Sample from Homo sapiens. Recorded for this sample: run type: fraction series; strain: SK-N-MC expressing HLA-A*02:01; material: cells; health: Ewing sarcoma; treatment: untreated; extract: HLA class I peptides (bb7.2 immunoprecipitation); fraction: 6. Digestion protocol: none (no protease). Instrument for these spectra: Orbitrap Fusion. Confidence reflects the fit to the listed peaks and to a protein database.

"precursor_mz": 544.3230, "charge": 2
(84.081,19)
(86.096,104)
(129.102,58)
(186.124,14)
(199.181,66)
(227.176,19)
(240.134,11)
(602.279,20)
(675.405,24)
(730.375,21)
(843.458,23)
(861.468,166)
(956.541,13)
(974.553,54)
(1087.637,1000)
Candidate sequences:
1. LLGETGKEKL 90%
Modified residues: none
Formula: C48H86N12O16
Calculated mass: 1086.6285 Da
Precursor error: +2.7 ppm
Share of listed intensity explained: 92%
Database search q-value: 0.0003
Neutral mass: 1086.631 Da
Ions assigned: y6 at 675.405, y8 at 861.468, y9 at 974.553, b2 at 227.176, b9 at 956.541, y8-H2O at 843.458, a2 at 199.181, precursor at 1087.637, Imm-K-NH3 at 84.081, Imm-L/I at 86.096